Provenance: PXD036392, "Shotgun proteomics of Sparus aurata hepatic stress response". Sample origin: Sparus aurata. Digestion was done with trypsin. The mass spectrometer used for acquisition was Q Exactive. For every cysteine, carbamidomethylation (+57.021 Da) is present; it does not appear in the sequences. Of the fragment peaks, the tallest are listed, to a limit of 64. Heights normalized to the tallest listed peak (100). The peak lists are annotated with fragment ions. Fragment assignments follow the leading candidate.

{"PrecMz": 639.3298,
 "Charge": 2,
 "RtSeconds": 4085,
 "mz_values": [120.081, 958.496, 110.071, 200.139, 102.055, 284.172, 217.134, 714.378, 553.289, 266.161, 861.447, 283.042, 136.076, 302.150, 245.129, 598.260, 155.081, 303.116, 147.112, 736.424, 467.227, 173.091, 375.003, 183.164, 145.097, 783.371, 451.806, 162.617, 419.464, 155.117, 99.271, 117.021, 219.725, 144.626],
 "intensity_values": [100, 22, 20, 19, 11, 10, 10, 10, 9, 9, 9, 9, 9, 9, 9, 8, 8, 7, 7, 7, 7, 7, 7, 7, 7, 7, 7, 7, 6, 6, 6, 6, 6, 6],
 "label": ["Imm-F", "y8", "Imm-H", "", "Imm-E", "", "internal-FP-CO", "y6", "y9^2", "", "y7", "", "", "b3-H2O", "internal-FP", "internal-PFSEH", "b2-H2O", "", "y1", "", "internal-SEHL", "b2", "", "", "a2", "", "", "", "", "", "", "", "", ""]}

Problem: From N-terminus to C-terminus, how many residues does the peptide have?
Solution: A total of 11 residues.

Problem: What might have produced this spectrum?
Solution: ATFPFSEHLTK (confidence 99%)

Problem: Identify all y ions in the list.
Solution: y1, y6, y7, y8 and y9.